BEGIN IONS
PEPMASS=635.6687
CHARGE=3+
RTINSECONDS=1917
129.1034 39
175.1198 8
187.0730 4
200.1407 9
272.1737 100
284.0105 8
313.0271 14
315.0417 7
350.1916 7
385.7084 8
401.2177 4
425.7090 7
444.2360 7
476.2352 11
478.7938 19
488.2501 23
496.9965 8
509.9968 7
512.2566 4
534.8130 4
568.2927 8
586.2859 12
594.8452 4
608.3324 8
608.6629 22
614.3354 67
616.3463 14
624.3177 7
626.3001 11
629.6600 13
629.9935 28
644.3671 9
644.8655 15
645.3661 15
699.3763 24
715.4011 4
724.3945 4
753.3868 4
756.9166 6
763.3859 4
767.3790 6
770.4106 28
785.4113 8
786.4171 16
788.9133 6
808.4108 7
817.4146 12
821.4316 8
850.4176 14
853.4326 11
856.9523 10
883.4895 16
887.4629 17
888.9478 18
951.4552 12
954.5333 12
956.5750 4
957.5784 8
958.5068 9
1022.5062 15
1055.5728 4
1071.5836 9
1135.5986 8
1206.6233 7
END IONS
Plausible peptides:
- KAEEQLALATSM[Oxidation]KSEPR	0.99
PTMs: oxidation on M12; Elemental formula: C79H137N23O29S; Precursor error: +8.9 ppm; Cleavages seen: 16 of 16; From protein: Neutrophil cytosol factor 2 (NCF2, P19878); Precursor neutral mass: 1903.984 Da
Peak labels:
y1	175.1198
b2	200.1407
y2	272.1737
b6++	350.1916
b7++	385.7084
y3	401.2177
y7++	425.7090
y8-CH4SO++	444.2360
y8++	476.2352
y4	488.2501
y10++	568.2927
b5	586.2859
p-CH4SO+++	614.3354
y5	616.3463
p-H2O+++	629.6600
p-NH3+++	629.9935
b6	699.3763
y13++	724.3945
b7-NH3	753.3868
y6	763.3859
b7	770.4106
y7-CH4SO	786.4171
y14++	788.9133
b15-H2O++	808.4108
b15++	817.4146
y15-CH4SO++	821.4316
y7	850.4176
y15++	853.4326
y16-CH4SO++	856.9523
b8	883.4895
y8-CH4SO	887.4629
y16++	888.9478
y8	951.4552
b9	954.5333
y9-CH4SO	958.5068
y9	1022.5062
b10	1055.5728
y10-CH4SO	1071.5836
y10	1135.5986
y11	1206.6233

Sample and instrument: Derived from Homo sapiens. Digestion: trypsin. Fragment ions were generated by HCD.